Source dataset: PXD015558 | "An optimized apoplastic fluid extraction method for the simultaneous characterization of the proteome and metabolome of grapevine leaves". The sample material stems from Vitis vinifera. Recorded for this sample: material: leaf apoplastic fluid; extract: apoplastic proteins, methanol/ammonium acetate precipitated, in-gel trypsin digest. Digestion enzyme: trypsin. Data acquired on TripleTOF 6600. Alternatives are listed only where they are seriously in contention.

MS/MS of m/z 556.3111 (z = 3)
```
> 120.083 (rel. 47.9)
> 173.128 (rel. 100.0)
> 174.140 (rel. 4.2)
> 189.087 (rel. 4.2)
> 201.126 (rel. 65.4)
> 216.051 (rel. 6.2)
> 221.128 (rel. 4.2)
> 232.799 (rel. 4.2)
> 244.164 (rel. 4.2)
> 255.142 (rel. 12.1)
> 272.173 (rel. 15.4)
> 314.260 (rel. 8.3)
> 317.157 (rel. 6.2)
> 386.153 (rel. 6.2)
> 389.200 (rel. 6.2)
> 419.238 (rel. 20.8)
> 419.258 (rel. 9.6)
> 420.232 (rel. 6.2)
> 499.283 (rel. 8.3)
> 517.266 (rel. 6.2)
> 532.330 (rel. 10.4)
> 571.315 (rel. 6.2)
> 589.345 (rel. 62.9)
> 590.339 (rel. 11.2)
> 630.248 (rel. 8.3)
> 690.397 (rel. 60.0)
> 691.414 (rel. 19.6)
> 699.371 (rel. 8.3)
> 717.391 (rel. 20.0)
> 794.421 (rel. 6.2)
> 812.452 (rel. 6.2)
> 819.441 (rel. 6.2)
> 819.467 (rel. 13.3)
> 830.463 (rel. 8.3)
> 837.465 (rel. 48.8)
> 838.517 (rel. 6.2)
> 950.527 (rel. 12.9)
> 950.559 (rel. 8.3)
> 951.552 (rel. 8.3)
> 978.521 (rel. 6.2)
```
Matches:
1) SLLSTSQIFTGIFPR | high
PTMs: none; Calculated mass: 1665.9090 Da; Precursor mass error: +1.5 ppm; Explained intensity: 79%; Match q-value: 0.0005; Protein's organism: Vitis vinifera; Precursor neutral mass: 1665.911 Da
Fragment assignments: 173.128 a2 | 201.126 b2 | 589.345 y5 | 690.397 y6 | 837.465 y7 | 120.083 imm. F | 419.238 y3 | 717.391 b7 | 272.173 y2 | 255.142 y2-NH3 | 590.339 y5 isotope | 532.330 y4 | 699.371 b7-H2O | 830.463 b8 | 950.559 y8 | 951.552 y8 isotope | 389.200 LSTS internal | 571.315 b6-H2O | 812.452 b8-H2O | 819.441 y7-H2O | 189.087 ST internal